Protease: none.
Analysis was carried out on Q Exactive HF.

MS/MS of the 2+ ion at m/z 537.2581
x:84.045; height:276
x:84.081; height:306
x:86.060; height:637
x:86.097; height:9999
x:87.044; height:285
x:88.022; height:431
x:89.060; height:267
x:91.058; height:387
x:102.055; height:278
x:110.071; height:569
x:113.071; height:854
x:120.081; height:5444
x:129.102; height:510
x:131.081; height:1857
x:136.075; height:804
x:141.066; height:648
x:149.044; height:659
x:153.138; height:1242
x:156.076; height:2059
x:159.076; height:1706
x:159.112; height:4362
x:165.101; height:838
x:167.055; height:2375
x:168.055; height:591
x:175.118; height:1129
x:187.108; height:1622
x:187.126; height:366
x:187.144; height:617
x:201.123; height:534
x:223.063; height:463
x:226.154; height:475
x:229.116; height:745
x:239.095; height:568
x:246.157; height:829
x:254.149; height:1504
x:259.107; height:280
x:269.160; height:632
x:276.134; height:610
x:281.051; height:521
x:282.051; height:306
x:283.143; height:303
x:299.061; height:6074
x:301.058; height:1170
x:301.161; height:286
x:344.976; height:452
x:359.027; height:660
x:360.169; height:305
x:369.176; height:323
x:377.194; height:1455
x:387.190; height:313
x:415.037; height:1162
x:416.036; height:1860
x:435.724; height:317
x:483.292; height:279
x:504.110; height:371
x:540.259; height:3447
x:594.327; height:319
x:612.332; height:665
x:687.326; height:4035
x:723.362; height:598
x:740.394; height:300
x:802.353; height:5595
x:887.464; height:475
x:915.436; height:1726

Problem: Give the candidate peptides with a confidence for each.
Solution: GTLDFYMAR, confident

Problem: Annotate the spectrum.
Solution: y1 (175.118) | y2 (246.157) | y3 (377.194) | y4 (540.259) | y5 (687.326) | y6 (802.353) | y7 (915.436) | b2 (159.076) | b4 (387.190) | y3-NH3 (360.169) | b2-H2O (141.066) | b3-H2O (254.149) | b4-H2O (369.176) | a2 (131.081) | int LD-CO (201.123) | int LD (229.116) | Imm-L/I (86.097) | Imm-F (120.081) | Imm-Y (136.075)

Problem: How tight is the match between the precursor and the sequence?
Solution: Computed m/z 537.2579, giving +0.4 ppm error.

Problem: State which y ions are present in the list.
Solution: y1, y2, y3, y4, y5, y6 and y7.

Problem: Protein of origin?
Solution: SWI/SNF-related matrix-associated actin-dependent regulator of chromatin subfamily E member 1-related (HMG20B, Q9P0W2), residues 278 to 286.